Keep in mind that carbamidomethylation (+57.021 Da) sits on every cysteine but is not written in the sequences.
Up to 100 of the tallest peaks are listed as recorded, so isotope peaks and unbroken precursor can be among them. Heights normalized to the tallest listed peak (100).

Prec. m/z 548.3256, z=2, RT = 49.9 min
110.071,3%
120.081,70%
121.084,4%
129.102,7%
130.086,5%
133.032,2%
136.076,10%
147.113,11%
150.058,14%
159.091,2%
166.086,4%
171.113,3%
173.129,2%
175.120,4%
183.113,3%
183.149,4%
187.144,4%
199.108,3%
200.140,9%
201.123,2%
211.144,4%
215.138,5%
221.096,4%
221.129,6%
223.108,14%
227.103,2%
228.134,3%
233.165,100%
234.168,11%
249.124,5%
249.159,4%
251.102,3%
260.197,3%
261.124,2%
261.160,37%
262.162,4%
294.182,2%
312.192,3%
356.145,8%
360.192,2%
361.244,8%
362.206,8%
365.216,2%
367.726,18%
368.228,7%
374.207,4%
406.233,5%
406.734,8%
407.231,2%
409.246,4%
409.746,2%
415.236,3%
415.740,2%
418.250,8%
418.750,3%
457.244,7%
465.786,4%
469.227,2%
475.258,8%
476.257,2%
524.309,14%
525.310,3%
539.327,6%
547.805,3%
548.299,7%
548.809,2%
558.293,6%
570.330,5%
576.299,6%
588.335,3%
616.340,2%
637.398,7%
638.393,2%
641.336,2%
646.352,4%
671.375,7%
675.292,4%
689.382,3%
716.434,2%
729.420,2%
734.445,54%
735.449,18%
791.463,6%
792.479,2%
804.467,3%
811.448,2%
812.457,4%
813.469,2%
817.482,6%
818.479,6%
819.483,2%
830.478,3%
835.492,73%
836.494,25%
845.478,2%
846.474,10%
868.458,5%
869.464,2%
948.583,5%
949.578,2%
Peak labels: 147.113 -> y1 | 260.197 -> y2 | 361.244 -> y3 | 524.309 -> y4 | 637.398 -> y5 | 734.445 -> y6 | 367.726 -> y6(2+) | 835.492 -> y7 | 418.250 -> y7(2+) | 948.583 -> y8 | 261.160 -> b2 | 362.206 -> b3 | 129.102 -> y1-18 | 130.086 -> y1-17 | 716.434 -> y6-18 | 817.482 -> y7-18 | 409.246 -> y7-18(2+) | 465.786 -> y8-18(2+) | 233.165 -> a2 | 171.113 -> int. TP-28 | 183.149 -> int. PI-28 | 187.144 -> int. IT-28 | 199.108 -> int. TP | 211.144 -> int. PI | 215.138 -> int. IT | 294.182 -> int. ITP-18 | 312.192 -> int. ITP | 374.207 -> int. PIY | 475.258 -> int. TPIY | 588.335 -> int. PIYTI | 120.081 -> Imm-F | 136.076 -> Imm-Y | 121.084 -> Imm-F 13C | 234.168 -> a2 13C | 262.162 -> b2 13C | 368.228 -> y6(2+) 13C | 409.746 -> y7-18(2+) 13C | 418.750 -> y7(2+) 13C | 476.257 -> int. TPIY 13C | 525.310 -> y4 13C | 735.449 -> y6 13C | 818.479 -> y7-18 13C | 819.483 -> y7-18 13C2 | 836.494 -> y7 13C | 949.578 -> y8 13C
Ranking:
1. FITPIYTIK (very strong)
Modified residues: none
Formula: C55H86N10O13
Precursor mass error: -0.9 ppm
Explained intensity: 72%
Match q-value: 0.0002
Neutral mass: 1094.637 Da

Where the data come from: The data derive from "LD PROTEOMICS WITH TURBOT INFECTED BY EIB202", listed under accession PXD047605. The sample derives from Scophthalmus maximus. Sample details: material: liver lipid droplets; time: 48 hours post-injection; treatment: PBS injection (control). Digestion enzyme: trypsin. The instrument was Q Exactive HF, and the fragmentation method was HCD.